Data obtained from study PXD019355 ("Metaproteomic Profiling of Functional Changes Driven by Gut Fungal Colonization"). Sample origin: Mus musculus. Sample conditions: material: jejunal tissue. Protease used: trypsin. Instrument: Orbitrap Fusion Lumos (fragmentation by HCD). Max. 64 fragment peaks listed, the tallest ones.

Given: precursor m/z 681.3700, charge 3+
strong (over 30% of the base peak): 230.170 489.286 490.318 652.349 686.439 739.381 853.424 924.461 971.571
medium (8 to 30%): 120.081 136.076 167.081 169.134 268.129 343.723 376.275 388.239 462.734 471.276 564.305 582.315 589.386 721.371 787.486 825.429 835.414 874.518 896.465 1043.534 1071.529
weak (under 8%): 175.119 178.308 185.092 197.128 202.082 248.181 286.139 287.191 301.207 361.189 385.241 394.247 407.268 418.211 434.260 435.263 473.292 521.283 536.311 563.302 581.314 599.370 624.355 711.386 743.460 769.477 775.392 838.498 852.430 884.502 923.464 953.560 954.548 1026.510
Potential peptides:
- [TMT6plex]-ASTYSNAFPSTPVNK[TMT6plex]	99%
PTMs: a TMT 6/10/11-plex tag on the N-terminus and a TMT 6/10/11-plex tag on K15
Mass error: -0.2 ppm
Intensity explained: 87%
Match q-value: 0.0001
Protein match: Sucrase-isomaltase, intestinal (Mgam, A0A571BF69)
Measured neutral mass: 2041.088 Da
Assigned peaks: y4 686.44, b6 853.42, b7 924.46, y2 490.32, y7 971.57, whole tag 230.17, b3 489.29, b4 652.35, b5 739.38, b5-H2O 721.37, y3 589.39, y1 376.28, b8 1071.53, a7 896.47, int(PST-H2O) 268.13, y4(2+) 343.72, a6 825.43, imm. F 120.08, int(PS-H2O) 167.08, y6 874.52, a8 1043.53, imm. Y 136.08, b6-H2O 835.41, int(PV-CO) 169.13, y5 787.49, b2 388.24, b3-H2O 471.28, a4 624.36, y5-H2O(2+) 385.24, b1 301.21, int(SN) 202.08, int(PS) 185.09, int(PV) 197.13, int(PST) 286.14, a5 711.39, y7-NH3 954.55, y2-NH3 473.29, y5-H2O 769.48, y5(2+) 394.25, y7-H2O 953.56